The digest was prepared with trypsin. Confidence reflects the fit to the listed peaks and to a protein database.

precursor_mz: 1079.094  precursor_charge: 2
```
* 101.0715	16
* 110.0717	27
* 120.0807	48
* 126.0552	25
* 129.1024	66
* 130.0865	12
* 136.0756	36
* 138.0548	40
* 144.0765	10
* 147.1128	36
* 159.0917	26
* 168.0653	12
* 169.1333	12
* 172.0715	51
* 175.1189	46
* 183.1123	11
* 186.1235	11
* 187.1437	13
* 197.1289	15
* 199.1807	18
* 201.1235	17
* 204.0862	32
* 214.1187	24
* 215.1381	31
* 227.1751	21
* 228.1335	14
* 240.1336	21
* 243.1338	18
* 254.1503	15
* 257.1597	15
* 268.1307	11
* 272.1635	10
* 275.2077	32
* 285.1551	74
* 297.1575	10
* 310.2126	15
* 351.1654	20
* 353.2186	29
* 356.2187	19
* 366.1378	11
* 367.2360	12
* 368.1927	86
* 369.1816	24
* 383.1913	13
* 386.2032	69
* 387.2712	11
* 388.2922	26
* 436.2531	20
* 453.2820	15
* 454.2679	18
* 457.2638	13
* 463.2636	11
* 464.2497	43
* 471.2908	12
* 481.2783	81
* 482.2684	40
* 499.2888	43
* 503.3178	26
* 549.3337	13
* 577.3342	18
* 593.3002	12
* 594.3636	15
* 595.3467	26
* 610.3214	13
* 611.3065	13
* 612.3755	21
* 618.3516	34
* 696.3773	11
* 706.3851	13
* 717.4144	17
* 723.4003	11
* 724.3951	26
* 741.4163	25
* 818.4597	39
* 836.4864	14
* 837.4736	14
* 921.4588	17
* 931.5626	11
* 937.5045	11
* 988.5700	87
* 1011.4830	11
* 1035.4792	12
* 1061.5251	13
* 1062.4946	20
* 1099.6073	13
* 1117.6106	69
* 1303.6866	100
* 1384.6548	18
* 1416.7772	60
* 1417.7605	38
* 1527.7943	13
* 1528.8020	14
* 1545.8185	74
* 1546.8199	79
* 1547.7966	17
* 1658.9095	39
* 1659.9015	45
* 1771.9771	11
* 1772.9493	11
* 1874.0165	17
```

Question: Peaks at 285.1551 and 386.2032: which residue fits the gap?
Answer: The separation is 101.0481, consistent with threonine (T) at residue mass 101.0477.

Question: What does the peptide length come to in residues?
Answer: 19 amino acid residues.

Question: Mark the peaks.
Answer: y11+ (1303.6866), y9+ (988.5700), b4-H2O+ (368.1927), b5-H2O+ (481.2783), y13+ iso1 (1546.8199), y13+ (1545.8185), b3+ (285.1551), y10+ (1117.6106), b4+ (386.2032), y1-H2O+ (129.1024), y12+ (1416.7772), b2+ (172.0715), y14+ iso1 (1659.9015), b5+ (499.2888), b5-NH3+ (482.2684), y14+ (1658.9095), y7+ (818.4597), y1+ (147.1128), y5+ (618.3516), y2+ (275.2077), LT internal (215.1381), y3+ (388.2922), b7-NH3+ (724.3951), immonium W (159.0917), b6-NH3+ (595.3467), y4+ (503.3178), b7+ (741.4163), b4-NH3+ (369.1816), LI internal (227.1751), b6+ (612.3755), LIE internal (356.2187), LI-CO internal (199.1807), IE internal (243.1338), y6+ (717.4144), TV internal (201.1235), LT-H2O internal (197.1289), a3+ (257.1597), b6-H2O+ (594.3636), y13-NH3+ (1528.8020), b8-NH3+ (837.4736), b8-H2O+ (836.4864), y13-H2O+ (1527.7943), LT-CO internal (187.1437), y10-H2O+ (1099.6073), TLIE internal (457.2638), y1-NH3+ (130.0865), a5+ (471.2908), TV-H2O internal (183.1123), b7-H2O+ (723.4003), y15+ (1771.9771), b3-NH3+ (268.1307), a2+ (144.0765)

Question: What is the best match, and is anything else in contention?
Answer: NGLTLIELWEGLTVDDIKK, probability 0.99

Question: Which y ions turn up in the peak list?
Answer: y1, y2, y3, y4, y5, y6, y7, y9, y10, y11, y12, y13, y14 and y15.

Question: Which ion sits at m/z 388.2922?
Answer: For m/z 388.2922, the assignment is y3+: the last 3 residues (IKK), charge 1+.